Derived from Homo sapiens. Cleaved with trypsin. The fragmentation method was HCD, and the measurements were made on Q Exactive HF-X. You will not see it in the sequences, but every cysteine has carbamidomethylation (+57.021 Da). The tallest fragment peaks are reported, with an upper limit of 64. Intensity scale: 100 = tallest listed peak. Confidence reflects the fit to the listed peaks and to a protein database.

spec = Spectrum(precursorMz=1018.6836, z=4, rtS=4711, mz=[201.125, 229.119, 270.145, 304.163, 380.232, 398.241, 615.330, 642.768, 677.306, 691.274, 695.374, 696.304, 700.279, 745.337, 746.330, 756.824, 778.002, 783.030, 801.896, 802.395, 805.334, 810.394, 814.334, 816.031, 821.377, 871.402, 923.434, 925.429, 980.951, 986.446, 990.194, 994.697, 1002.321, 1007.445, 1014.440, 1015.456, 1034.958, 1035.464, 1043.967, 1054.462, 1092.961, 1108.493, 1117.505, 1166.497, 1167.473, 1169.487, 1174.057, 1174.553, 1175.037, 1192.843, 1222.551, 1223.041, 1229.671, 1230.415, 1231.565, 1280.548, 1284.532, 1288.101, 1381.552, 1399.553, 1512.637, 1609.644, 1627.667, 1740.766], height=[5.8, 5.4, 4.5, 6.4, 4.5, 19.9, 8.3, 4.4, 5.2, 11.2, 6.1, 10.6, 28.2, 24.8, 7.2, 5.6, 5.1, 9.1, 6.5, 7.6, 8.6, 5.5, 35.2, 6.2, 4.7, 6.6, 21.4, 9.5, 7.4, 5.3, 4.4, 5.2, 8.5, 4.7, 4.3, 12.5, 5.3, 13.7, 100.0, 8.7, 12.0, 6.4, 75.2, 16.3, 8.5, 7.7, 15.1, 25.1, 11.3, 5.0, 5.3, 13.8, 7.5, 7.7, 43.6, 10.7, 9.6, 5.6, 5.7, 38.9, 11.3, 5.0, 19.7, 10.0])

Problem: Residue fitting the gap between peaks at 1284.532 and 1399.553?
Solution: The step is 115.021; aspartate (D) has residue mass 115.027 and matches it.

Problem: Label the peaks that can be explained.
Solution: int. DI-28 (201.125), int. DI (229.119), int. PAT (270.145), y2 (304.163), b4-18 (380.232), b4 (398.241), y10^2 (615.330), b12^2 (642.768), b13-18^2 (691.274), b7 (695.374), b13^2 (700.279), b14^2 (756.824), y19^3 (778.002), y13^2 (801.896), y13^2 isotope (802.395), b15-18^2 (805.334), b8 (810.394), b15^2 (814.334), y15^2 (923.434), b9 (925.429), y16^2 (980.951), b19-98^2 (1007.445), parent-17^4 (1014.440), y17-98^2 (1015.456), y18-98^2 (1043.967), b10 (1054.462), y18^2 (1092.961), y19-98^2 (1117.505), y19^2 (1166.497), b11 (1169.487), y20-98^2 (1174.057), y20-98^2 isotope (1174.553), y20^2 (1223.041), y10 (1229.671), y21-98^2 (1231.565), y21^2 (1280.548), b12 (1284.532), y22-98^2 (1288.101), b13-18 (1381.552), b13 (1399.553), b14 (1512.637), b15-18 (1609.644), b15 (1627.667), b16 (1740.766)

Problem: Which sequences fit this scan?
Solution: KPATPAEDDEDDDIDLFGS(ph)DNEEEDKEAAQLREER
Conf.: high, 98%

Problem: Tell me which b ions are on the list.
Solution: b4, b7, b8, b9, b10, b11, b12, b13, b14, b15 and b16.

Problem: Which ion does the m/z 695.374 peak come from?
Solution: The m/z 695.374 peak is b7, meaning the first 7 residues (KPATPAE), charge 1+.

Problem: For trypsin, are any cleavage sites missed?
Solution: missed=2; after K26 and R32.